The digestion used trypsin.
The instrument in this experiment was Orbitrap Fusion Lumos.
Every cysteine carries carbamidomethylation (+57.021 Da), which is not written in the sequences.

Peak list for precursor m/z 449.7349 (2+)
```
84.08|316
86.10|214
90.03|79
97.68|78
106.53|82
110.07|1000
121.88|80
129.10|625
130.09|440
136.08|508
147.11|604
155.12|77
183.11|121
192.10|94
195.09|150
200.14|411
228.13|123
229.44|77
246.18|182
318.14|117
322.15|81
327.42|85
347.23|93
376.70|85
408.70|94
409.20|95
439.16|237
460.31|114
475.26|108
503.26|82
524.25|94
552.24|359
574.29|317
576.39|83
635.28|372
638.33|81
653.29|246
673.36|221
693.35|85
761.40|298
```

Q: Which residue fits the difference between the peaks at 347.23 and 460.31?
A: That is a gap of 113.08, so it matches leucine or isoleucine (L/I) (residue mass 113.08).

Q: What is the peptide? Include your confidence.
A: HGEDITVK (prob. 99%)

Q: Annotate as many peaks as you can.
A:
- 147.11: y(1)
- 246.18: y(2)
- 347.23: y(3)
- 460.31: y(4)
- 761.40: y(7)
- 195.09: b(2)
- 439.16: b(4)
- 552.24: b(5)
- 653.29: b(6)
- 129.10: y(1)-18
- 130.09: y(1)-17
- 635.28: b(6)-18
- 318.14: b(6)-18(2+)
- 524.25: a(5)
- 84.08: imm. K-17
- 86.10: imm. L/I
- 110.07: imm. H